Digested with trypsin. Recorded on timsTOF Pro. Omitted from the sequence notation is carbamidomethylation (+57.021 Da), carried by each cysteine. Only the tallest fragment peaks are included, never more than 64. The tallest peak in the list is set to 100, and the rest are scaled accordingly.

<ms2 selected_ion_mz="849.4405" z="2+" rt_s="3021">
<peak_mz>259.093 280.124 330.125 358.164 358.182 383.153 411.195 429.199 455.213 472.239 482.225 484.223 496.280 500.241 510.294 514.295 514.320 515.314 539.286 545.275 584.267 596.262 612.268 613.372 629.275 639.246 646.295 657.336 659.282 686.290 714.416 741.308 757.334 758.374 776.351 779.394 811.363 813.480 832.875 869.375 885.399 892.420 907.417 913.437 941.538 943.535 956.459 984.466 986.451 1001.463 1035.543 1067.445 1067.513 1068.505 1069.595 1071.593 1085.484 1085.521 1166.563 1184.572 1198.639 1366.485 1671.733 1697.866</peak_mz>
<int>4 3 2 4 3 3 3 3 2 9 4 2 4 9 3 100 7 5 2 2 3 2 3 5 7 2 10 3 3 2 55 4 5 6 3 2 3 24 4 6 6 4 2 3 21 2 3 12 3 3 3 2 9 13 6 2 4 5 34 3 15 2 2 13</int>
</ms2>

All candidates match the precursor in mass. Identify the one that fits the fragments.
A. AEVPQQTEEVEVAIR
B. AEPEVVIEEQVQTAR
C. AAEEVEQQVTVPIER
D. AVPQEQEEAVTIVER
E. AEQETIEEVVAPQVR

Option C.

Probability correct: 0.99
Assignments: internal EE at 259.093 | b4-H2O at 383.153 | internal AEEV at 429.199 | a5 at 472.239 | b5-H2O at 482.225 | y4-H2O at 496.280 | b5 at 500.241 | y4 at 514.295 | y5 at 613.372 | b6 at 629.275 | y6 at 714.416 | b7 at 757.334 | y7 at 813.480 | b8 at 885.399 | y8 at 941.538 | a9 at 956.459 | b9 at 984.466 | b10-H2O at 1067.513 | y9 at 1069.595 | b10 at 1085.521 | b11-H2O at 1166.563 | b11 at 1184.572 | y10 at 1198.639 | parent at 1697.866